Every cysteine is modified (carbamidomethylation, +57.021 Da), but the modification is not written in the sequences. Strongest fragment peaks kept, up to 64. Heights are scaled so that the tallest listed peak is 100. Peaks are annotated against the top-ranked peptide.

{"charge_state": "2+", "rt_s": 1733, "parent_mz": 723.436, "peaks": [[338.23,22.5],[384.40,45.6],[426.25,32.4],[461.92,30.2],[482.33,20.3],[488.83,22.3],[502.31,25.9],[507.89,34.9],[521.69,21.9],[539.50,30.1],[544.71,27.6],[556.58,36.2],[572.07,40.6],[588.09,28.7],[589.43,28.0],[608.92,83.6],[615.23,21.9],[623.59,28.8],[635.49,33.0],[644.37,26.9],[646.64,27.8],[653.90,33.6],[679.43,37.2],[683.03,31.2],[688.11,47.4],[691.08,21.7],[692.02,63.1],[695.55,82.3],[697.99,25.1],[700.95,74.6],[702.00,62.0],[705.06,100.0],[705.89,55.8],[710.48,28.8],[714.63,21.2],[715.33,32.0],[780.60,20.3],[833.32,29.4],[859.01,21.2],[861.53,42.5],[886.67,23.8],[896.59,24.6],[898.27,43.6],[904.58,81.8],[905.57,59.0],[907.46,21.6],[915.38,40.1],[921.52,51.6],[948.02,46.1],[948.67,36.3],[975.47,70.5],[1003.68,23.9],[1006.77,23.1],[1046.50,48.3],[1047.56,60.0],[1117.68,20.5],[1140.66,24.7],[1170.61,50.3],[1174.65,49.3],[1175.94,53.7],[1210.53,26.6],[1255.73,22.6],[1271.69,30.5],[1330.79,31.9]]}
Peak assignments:
482.33 → y4
539.50 → y5
695.55 → y6
921.52 → y8
907.46 → b9
1174.65 → b12
588.09 → b12²⁺
1271.69 → b13
714.63 → precursor-H2O²⁺
Potential peptides:
* VGILAAPERGPIPR | 90%
Formula: C65H112N20O17 | Intensity explained: 14% | Protein match: Aminomethyltransferase (Tb11.01.1440, Q383W2) | Location: 292-305 | Species: Trypanosoma brucei | Observed mass: 1444.857 Da

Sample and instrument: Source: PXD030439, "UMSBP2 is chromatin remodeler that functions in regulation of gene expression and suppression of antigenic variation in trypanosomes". Species sampled: Trypanosoma brucei. Recorded for this sample: material: cell lysate; treatment: affinity pull-down with TbUMSBP2 bait; extract: high-salt eluate, SDS-PAGE gel band, tryptic digest. The digestion used trypsin. Spectra were recorded on LTQ Orbitrap using CID fragmentation. Fragment m/z values are accurate only to about 0.5.